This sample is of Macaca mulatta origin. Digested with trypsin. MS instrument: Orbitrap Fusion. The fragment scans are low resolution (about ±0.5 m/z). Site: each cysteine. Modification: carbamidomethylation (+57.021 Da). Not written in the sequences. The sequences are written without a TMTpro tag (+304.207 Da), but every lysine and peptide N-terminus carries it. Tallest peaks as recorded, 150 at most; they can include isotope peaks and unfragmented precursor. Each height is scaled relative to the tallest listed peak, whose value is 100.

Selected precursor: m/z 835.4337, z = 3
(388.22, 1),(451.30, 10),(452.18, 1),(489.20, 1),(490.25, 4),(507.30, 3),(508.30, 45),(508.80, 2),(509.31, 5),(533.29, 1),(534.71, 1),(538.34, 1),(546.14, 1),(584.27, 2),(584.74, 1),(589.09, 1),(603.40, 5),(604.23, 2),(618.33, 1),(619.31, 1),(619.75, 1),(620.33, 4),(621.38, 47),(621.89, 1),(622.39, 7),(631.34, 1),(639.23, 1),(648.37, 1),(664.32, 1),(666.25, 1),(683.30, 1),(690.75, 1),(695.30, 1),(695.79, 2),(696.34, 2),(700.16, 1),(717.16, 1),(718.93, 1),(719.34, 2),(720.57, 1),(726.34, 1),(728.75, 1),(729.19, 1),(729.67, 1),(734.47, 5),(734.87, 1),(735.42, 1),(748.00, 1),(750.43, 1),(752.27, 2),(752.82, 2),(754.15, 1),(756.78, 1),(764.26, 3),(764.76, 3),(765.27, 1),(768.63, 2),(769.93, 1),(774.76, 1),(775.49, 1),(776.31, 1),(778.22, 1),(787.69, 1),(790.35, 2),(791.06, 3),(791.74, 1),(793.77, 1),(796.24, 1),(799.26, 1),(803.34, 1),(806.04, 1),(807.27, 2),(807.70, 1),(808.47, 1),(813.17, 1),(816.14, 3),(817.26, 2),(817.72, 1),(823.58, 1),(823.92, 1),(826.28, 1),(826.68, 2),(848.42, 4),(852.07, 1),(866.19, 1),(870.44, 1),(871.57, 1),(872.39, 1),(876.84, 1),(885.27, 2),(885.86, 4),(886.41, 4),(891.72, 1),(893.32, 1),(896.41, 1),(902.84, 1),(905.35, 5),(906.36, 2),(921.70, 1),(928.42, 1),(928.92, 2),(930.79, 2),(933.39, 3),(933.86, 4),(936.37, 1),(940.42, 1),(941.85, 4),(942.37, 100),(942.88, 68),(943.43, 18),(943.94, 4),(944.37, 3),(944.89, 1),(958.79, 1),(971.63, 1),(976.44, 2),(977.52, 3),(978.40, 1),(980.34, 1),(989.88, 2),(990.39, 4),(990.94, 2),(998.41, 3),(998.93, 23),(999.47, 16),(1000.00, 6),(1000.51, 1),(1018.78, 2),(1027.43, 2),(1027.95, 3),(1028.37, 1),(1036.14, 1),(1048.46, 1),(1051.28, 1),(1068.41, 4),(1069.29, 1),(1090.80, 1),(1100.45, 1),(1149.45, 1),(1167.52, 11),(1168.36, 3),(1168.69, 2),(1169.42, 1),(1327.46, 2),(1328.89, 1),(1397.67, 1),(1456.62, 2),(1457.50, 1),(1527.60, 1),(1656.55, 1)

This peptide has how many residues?
17 residues long.

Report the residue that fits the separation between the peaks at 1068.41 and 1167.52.
Spacing 99.11 -> valine (V), residue mass 99.07.

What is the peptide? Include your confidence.
VEDAGEYVCEAENILGK
Confidence in the match: 99%
Alternatives: none in contention

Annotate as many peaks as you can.
y1 (451.30) | y2 (508.30) | y3 (621.38) | y4 (734.47) | y5 (848.42) | y6 (977.52) | b6 (905.35) | b7 (1068.41) | b8 (1167.52) | b8²⁺ (584.27) | b9 (1327.46) | b11²⁺ (764.26) | b13²⁺ (885.86) | b14²⁺ (942.37) | b15²⁺ (998.93) | b16²⁺ (1027.43) | y2-H2O (490.25) | y3-H2O (603.40) | b14-H2O²⁺ (933.39) | b15-H2O²⁺ (989.88) | a3 (620.33) | y1 isotope (452.18) | y3-H2O isotope (604.23) | b6 isotope (906.36) | y6 isotope (978.40) | b7 isotope (1069.29) | b8 isotope (1168.36)

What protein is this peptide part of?
Pro-neuregulin-2, membrane-bound isoform (NRG2, F6T2F6), residues 301 to 317 (not unique: other genes encoding it, 1).